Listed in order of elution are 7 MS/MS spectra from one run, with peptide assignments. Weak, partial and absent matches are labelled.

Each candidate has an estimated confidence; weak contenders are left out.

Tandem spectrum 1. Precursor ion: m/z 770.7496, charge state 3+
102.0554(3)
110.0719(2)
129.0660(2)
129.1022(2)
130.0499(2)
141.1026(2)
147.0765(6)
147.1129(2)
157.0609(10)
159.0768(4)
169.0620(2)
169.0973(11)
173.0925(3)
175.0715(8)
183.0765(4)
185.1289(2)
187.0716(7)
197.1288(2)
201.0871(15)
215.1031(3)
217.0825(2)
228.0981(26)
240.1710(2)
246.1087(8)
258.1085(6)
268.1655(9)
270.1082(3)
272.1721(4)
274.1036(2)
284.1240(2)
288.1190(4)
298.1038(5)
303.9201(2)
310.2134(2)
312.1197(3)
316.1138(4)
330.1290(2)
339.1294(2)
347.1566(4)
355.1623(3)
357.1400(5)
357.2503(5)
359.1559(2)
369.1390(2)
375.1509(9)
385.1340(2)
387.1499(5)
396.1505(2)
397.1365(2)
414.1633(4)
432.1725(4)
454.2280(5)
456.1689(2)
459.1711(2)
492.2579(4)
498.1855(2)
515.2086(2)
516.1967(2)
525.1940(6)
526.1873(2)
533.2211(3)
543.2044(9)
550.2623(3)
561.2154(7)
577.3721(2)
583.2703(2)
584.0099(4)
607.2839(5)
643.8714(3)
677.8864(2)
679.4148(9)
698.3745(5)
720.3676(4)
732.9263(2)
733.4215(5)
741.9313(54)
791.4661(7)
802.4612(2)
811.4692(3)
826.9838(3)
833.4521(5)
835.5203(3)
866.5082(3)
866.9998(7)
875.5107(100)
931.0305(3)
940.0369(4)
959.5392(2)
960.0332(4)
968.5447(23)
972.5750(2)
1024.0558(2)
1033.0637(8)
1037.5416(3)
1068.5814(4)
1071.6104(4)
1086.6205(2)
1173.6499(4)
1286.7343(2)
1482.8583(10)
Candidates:
1) SSAEGEPAVPVLSNHRPPQPLK (confidence 99%)
Modifications: none
Theoretical neutral mass: 2309.2128 Da
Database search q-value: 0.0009
Interpreted peaks:
147.1129 → y1
357.2503 → y3
679.4148 → y6
835.5203 → y7
972.5750 → y8
1086.6205 → y9
1173.6499 → y10
1286.7343 → y11
643.8714 → y11 2+
1482.8583 → y13
741.9313 → y13 2+
791.4661 → y14 2+
826.9838 → y15 2+
875.5107 → y16 2+
940.0369 → y17 2+
968.5447 → y18 2+
1033.0637 → y19 2+
1068.5814 → y20 2+
175.0715 → b2
246.1087 → b3
375.1509 → b4
432.1725 → b5
561.2154 → b6
129.1022 → y1-H2O
732.9263 → y13-H2O 2+
733.4215 → y13-NH3 2+
866.5082 → y16-H2O 2+
866.9998 → y16-NH3 2+
931.0305 → y17-H2O 2+
959.5392 → y18-H2O 2+
960.0332 → y18-NH3 2+
1024.0558 → y19-H2O 2+
157.0609 → b2-H2O
228.0981 → b3-H2O
357.1400 → b4-H2O
414.1633 → b5-H2O
543.2044 → b6-H2O
147.0765 → a2
347.1566 → a4
533.2211 → a6
141.1026 → internal PA-CO
159.0768 → internal SA
169.0620 → internal EG-H2O
169.0973 → internal PA
173.0925 → internal AE-CO
183.0765 → internal AE-H2O
187.0716 → internal EG
197.1288 → internal VP
201.0871 → internal AE
258.1085 → internal AEG
268.1655 → internal PAV
270.1082 → internal SAE-H2O
284.1240 → internal GEP
288.1190 → internal SAE
298.1038 → internal EGE-H2O
310.2134 → internal PVL
316.1138 → internal EGE
355.1623 → internal GEPA
387.1499 → internal AEGE
577.3721 → internal PAVPVL
102.0554 → E immonium
110.0719 → H immonium

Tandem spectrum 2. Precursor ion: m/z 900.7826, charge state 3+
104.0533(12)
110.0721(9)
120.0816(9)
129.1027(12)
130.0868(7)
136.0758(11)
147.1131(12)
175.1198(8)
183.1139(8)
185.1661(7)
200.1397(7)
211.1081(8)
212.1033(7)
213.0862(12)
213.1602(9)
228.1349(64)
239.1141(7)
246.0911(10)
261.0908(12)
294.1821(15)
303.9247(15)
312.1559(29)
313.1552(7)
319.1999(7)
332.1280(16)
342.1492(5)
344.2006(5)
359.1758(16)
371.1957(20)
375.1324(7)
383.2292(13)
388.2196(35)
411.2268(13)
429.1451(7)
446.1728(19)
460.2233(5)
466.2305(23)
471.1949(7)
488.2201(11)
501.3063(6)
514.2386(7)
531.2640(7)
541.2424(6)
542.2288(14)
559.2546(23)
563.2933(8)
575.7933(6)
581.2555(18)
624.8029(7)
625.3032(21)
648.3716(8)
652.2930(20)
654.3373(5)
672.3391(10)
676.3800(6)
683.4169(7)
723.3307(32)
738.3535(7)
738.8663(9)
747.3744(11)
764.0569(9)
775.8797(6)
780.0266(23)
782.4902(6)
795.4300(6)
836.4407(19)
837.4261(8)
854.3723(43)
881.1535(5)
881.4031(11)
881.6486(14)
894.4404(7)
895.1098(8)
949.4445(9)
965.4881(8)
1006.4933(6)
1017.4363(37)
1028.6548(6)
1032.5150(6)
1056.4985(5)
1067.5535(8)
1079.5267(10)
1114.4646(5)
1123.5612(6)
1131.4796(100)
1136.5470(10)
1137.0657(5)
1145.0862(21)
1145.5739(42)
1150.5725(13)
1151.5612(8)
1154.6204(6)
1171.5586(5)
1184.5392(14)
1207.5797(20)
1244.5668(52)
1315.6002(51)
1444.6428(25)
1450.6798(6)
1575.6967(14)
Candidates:
1) VPDVPQ[Deamidated]GTETPHTWGWEVAGGPILR (confidence 40%)
2) VPDVPQGTETPHTWGWEVAGGPILR isolated at M+1 (confidence 15%)
Either deamidation, or the instrument picked a heavier isotope.
Interpreted peaks, taking the likeliest candidate:
175.1198 → y1
683.4169 → y7
782.4902 → y8
1154.6204 → y11
1032.5150 → y19 2+
1145.5739 → y21 2+
312.1559 → b3
411.2268 → b4
383.2292 → y8-NH3 2+
1136.5470 → y21-H2O 2+
1137.0657 → y21-NH3 2+
895.1098 → p-NH3 3+
110.0721 → H immonium

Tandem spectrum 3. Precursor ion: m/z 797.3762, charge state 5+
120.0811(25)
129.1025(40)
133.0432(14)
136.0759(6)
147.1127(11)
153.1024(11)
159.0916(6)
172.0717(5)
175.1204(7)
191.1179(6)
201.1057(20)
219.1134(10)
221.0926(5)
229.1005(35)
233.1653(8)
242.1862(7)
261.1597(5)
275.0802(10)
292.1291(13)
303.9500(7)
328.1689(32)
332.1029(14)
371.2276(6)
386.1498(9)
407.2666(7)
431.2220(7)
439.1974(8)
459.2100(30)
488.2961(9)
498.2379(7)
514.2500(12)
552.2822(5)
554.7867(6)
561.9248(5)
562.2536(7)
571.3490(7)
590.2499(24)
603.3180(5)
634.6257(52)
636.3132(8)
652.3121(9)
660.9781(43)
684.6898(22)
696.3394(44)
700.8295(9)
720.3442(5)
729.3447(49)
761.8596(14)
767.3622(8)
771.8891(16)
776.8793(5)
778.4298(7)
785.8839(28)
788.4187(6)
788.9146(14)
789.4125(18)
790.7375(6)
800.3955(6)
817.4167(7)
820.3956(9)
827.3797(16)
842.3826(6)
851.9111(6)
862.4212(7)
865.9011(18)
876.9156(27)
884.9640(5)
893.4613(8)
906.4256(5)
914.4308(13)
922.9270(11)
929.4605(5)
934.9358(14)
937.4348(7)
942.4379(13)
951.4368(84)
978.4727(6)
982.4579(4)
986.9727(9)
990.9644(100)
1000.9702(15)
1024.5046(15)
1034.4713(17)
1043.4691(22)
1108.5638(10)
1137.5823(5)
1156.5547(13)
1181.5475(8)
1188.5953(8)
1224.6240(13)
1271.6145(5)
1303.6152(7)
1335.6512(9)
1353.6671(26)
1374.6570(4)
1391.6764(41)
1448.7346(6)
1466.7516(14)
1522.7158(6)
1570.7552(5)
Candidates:
1) AFITHSGSHGIYEGIC[Carbamidomethyl]NGVPMVMMPLFGDQMDNAKR isolated at M+2 (confidence 99%)
Modifications: carbamidomethylation on C16
Theoretical neutral mass: 3979.8300 Da
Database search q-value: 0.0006
Interpreted peaks:
175.1204 → y1
488.2961 → y4
603.3180 → y5
862.4212 → y7
1034.4713 → y9
1181.5475 → y10
1391.6764 → y12
696.3394 → y12 2+
1522.7158 → y13
761.8596 → y13 2+
827.3797 → y14 2+
876.9156 → y15 2+
942.4379 → y16 2+
990.9644 → y17 2+
660.9781 → y17 3+
219.1134 → b2
498.2379 → b10 2+
1108.5638 → b11
554.7867 → b11 2+
1271.6145 → b12
636.3132 → b12 2+
700.8295 → b13 2+
729.3447 → b14 2+
1570.7552 → b15
785.8839 → b15 2+
865.9011 → b16 2+
922.9270 → b17 2+
951.4368 → b18 2+
634.6257 → b18 3+
1000.9702 → b19 2+
820.3956 → b23 3+
1374.6570 → y12-NH3
982.4579 → y17-NH3 2+
201.1057 → b2-H2O
720.3442 → b14-H2O 2+
776.8793 → b15-H2O 2+
191.1179 → a2
172.0717 → internal NG
229.1005 → internal PM
233.1653 → internal FI-CO
261.1597 → internal FI
275.0802 → internal C[Carbamidomethyl]N
328.1689 → internal VPM
332.1029 → internal C[Carbamidomethyl]NG
459.2100 → internal PMVM
590.2499 → internal PMVMM
120.0811 → F immonium
133.0432 → C(cam) immonium
136.0759 → Y immonium

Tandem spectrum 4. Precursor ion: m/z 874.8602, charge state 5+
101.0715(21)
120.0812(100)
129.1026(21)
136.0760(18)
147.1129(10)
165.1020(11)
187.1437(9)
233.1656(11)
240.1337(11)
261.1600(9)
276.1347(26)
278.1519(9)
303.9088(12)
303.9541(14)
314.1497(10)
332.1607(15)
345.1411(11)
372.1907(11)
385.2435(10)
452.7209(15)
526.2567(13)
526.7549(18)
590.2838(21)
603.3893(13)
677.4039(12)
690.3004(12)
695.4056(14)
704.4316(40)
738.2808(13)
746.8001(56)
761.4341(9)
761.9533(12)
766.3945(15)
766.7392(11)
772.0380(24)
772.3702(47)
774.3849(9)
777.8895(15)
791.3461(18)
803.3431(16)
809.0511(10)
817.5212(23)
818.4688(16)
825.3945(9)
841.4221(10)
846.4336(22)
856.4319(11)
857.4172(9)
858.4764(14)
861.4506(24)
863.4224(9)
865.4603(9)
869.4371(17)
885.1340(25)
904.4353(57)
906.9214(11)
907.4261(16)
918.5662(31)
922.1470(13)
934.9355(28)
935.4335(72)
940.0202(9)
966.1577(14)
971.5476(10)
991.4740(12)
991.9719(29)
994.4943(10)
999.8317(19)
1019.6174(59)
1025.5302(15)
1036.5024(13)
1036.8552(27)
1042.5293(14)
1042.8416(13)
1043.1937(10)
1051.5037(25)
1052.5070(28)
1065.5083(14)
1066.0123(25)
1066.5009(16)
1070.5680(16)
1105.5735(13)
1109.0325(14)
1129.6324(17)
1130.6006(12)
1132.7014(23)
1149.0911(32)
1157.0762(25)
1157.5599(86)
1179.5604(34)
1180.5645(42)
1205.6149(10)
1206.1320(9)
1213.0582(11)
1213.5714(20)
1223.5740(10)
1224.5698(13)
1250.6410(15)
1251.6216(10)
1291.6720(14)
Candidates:
1) EKNPLLYLTGIQTDQAGDISC[Carbamidomethyl]TAEINPLKLPHTAPSVSFK isolated at M+3 (confidence 85%)
Modifications: carbamidomethylation on C21
Theoretical neutral mass: 4366.2519 Da
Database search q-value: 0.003
Interpreted peaks:
147.1129 → y1
1070.5680 → y10
761.4341 → y14 2+
818.4688 → y15 2+
1105.5735 → y20 2+
1149.0911 → y21 2+
766.3945 → y21 3+
1291.6720 → y24 2+
861.4506 → y24 3+
885.1340 → y25 3+
966.1577 → y27 3+
999.8317 → y28 3+
1042.5293 → y29 3+
372.1907 → b3
695.4056 → b6
858.4764 → b7
971.5476 → b8
1129.6324 → b10
129.1026 → y1-H2O
240.1337 → b2-H2O
677.4039 → b6-H2O
345.1411 → internal QTD
385.2435 → internal LTGI
101.0715 → Q immonium
120.0812 → F immonium
136.0760 → Y immonium

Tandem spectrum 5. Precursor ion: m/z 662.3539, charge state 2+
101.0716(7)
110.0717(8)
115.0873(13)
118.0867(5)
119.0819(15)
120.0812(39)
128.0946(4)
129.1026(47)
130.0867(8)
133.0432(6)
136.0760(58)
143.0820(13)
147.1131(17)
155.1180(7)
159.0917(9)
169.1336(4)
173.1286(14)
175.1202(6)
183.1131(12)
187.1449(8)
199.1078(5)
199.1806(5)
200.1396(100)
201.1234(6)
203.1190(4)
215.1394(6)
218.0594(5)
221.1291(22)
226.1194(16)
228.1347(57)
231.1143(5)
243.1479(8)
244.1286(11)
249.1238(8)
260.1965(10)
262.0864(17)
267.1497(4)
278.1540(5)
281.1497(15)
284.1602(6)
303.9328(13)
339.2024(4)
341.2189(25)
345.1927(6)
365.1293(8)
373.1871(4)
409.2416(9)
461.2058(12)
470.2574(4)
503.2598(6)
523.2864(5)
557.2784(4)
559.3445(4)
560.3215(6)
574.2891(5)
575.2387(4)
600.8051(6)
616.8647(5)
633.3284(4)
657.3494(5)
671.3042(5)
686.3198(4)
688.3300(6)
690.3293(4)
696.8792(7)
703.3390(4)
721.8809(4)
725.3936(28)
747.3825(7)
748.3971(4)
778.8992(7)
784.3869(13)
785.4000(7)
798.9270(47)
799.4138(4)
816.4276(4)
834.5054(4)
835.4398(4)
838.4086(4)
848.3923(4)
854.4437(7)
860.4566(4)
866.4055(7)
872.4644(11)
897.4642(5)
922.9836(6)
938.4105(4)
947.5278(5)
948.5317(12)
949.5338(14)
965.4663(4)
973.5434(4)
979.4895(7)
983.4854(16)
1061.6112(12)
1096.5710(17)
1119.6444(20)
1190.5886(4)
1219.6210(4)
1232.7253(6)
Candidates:
1) NLIEW[Dioxidation]LNKYV (confidence 90%)
Modifications: dioxidation on W5
Theoretical neutral mass: 1322.6871 Da
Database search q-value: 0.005
Interpreted peaks:
118.0867 → y1
281.1497 → y2
409.2416 → y3
523.2864 → y4
854.4437 → y6
983.4854 → y7
1096.5710 → y8
228.1347 → b2
341.2189 → b3
470.2574 → b4
688.3300 → b5
965.4663 → y7-H2O
671.3042 → b5-NH3
784.3869 → b6-NH3
200.1396 → a2
461.2058 → internal IEW[Dioxidation]
574.2891 → internal LIEW[Dioxidation]
136.0760 → Y immonium
159.0917 → W immonium

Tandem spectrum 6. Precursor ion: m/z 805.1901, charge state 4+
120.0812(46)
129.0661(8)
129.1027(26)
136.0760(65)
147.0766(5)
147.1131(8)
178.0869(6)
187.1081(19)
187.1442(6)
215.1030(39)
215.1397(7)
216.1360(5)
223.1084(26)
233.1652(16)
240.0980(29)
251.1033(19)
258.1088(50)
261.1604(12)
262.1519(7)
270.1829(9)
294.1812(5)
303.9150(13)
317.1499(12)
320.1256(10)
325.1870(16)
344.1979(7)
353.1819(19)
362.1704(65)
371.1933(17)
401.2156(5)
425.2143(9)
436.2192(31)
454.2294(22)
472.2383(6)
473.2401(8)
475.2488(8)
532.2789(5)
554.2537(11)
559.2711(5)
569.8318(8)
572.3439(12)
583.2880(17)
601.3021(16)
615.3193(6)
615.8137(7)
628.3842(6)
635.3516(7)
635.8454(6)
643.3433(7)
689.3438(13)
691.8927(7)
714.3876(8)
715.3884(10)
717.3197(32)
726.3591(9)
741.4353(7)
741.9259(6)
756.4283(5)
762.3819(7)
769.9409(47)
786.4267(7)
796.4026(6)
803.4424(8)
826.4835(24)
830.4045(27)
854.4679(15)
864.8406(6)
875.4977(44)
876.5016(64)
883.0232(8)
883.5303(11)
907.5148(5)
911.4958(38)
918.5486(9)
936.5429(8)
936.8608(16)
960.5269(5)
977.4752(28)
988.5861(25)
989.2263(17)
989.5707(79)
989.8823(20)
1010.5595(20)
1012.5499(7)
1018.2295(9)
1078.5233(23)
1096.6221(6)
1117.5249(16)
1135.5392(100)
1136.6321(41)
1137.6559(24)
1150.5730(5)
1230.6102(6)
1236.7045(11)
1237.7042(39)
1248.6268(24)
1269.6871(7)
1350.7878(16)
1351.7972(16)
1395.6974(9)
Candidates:
1) YSSASEAISKADGLAILGVLMKVGPANPSLQK isolated at M+2 (confidence 99%)
Modifications: none
Theoretical neutral mass: 3214.7271 Da
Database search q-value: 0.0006
Interpreted peaks:
147.1131 → y1
572.3439 → y5
854.4679 → y8
911.4958 → y9
1010.5595 → y10
569.8318 → y11 2+
1269.6871 → y12
635.3516 → y12 2+
691.8927 → y13 2+
741.4353 → y14 2+
769.9409 → y15 2+
826.4835 → y16 2+
883.0232 → y17 2+
918.5486 → y18 2+
1096.6221 → y22 2+
907.5148 → y27 3+
936.5429 → y28 3+
989.2263 → y30 3+
1018.2295 → y31 3+
251.1033 → b2
726.3591 → b15 2+
129.1027 → y1-H2O
320.1256 → b3-H2O
1078.5233 → b11-NH3
223.1084 → a2
270.1829 → internal LGV
325.1870 → internal VGPA
344.1979 → internal VLM
136.0760 → Y immonium
883.5303 → y17 2+ iso1

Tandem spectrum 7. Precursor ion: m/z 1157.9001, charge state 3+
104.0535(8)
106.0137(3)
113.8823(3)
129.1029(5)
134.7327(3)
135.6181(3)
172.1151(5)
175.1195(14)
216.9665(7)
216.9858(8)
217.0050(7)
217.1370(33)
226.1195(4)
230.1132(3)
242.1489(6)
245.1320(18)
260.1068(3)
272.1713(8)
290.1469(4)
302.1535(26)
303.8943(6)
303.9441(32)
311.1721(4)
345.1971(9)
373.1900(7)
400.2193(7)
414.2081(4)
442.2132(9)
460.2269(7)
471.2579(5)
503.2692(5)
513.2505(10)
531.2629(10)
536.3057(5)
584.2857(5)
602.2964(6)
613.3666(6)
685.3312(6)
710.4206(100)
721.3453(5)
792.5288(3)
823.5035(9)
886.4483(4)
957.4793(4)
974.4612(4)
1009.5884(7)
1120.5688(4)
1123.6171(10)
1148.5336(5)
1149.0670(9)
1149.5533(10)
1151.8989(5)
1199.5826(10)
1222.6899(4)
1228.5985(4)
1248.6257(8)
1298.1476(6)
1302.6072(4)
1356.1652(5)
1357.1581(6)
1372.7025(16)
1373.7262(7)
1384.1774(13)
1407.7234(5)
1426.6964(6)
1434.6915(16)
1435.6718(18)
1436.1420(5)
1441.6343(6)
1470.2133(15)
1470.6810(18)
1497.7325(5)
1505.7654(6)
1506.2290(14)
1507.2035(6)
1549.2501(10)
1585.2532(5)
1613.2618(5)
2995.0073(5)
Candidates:
1) MLGASAATGDVVTFLDSHC[Carbamidomethyl]EANVNWLPPLLDR isolated at M+2 (confidence 99%)
Modifications: carbamidomethylation on C19
Theoretical neutral mass: 3468.6806 Da
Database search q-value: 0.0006
Interpreted peaks:
175.1195 → y1
290.1469 → y2
613.3666 → y5
710.4206 → y6
823.5035 → y7
1009.5884 → y8
1123.6171 → y9
1222.6899 → y10
1248.6257 → y21 2+
1298.1476 → y22 2+
1384.1774 → y24 2+
1434.6915 → y25 2+
1470.2133 → y26 2+
1505.7654 → y27 2+
1549.2501 → y28 2+
1613.2618 → y30 2+
245.1320 → b2
302.1535 → b3
373.1900 → b4
460.2269 → b5
531.2629 → b6
602.2964 → b7
974.4612 → b11
442.2132 → b5-H2O
513.2505 → b6-H2O
584.2857 → b7-H2O
685.3312 → b8-H2O
217.1370 → a2
345.1971 → a4
230.1132 → internal ASA
242.1489 → internal LGA
536.3057 → internal PPLLD
104.0535 → M immonium

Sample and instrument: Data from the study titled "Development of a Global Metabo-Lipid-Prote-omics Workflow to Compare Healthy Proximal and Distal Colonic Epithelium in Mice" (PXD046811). The specimen is from Mus musculus. Sample details: genotype: wild type; health: healthy. Proteins were subjected to digestion with trypsin. Instrument: Q Exactive HF-X (fragmentation by HCD).